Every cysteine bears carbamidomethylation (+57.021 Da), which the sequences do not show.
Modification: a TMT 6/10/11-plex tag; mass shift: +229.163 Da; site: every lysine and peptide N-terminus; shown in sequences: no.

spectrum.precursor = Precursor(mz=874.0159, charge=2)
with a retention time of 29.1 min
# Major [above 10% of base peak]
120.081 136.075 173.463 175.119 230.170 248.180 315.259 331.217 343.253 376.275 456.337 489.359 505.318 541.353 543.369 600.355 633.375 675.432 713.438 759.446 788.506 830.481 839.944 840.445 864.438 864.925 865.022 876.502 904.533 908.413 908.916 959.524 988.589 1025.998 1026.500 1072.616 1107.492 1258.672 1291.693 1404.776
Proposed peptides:
  LLSSEAEIADLK: 99%
Mods: only the fixed ones
Elemental formula: C72[13C]8H137N15[15N]2O25
Monoisotopic mass: 1746.0181 Da
Precursor mass error: -0.5 ppm
Explained intensity: 42%
Cleavages seen: 9 of 11
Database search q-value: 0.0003
From protein: Uncharacterized protein (CTHT_0043130, G0SAQ6)
Protein positions: 379-390
Order taken from the database: S4-E5, A9-D10
Assignments: tag ion (230.170), a1 (315.259), b1 (343.253), y1 (376.275), b2 (456.337), y2 (489.359), b3 (543.369), b5 (759.446), y5 (788.506), b6 (830.481), b7 (959.524), y7 (988.589), b8 (1072.616), b10 (1258.672), y10 (1291.693), y11 (1404.776)

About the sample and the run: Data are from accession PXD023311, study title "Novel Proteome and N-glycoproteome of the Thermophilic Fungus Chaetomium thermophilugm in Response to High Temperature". The sample originates from Thermochaetoides thermophila. The protein sample was treated with trypsin for digestion. Mass spectrometer: Q Exactive Plus. Fragmentation method: HCD.